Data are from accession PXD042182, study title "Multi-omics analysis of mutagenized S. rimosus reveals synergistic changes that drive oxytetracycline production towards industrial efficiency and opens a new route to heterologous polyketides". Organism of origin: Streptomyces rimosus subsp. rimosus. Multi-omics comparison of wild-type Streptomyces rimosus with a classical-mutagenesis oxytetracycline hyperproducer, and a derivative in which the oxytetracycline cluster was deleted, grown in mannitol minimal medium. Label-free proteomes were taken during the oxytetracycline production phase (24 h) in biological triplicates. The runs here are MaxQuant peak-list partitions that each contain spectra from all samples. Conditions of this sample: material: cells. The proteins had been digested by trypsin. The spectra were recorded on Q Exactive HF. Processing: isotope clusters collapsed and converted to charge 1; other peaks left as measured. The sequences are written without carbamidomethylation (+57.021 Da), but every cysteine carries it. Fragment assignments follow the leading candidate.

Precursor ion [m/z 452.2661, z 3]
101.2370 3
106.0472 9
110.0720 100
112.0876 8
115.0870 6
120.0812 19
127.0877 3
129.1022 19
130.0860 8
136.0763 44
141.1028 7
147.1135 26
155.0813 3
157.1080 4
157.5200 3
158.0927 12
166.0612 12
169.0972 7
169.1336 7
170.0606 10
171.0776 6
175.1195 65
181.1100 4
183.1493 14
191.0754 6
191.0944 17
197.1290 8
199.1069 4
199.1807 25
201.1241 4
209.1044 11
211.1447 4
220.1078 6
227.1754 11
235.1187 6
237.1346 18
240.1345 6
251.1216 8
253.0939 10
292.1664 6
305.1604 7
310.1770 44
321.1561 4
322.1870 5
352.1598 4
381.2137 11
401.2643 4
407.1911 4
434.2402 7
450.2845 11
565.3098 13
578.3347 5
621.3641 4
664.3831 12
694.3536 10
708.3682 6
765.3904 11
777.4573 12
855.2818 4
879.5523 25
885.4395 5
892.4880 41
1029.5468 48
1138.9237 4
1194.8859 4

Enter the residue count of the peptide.
11 residues.

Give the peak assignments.
| m/z | ion |
|---|---|
| 175.1195 | y1 +R |
| 322.1870 | y2 +F |
| 450.2845 | y3 +K |
| 565.3098 | y4 +D |
| 664.3831 | y5 +V |
| 777.4573 | y6 +L |
| 892.4880 | y7 +D |
| 1029.5468 | y8 +H |
| 621.3641 | y10^2 +LV |
| 227.1754 | b2 +LL |
| 578.3347 | b5 +VHD |
| 157.1080 | y1-H2O |
| 158.0927 | y1-NH3 |
| 305.1604 | y2-NH3 |
| 199.1807 | a2 |
| 237.1346 | int VH |
| 253.0939 | int HD |
| 352.1598 | int VHD |
| 110.0720 | imm. H |
| 112.0876 | imm. R-NH3 |
| 120.0812 | imm. F |

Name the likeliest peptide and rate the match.
LLVHDLVDKFR, very strong, 99%

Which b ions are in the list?
b2 and b5.

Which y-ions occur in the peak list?
y1, y2, y3, y4, y5, y6, y7, y8 and y10.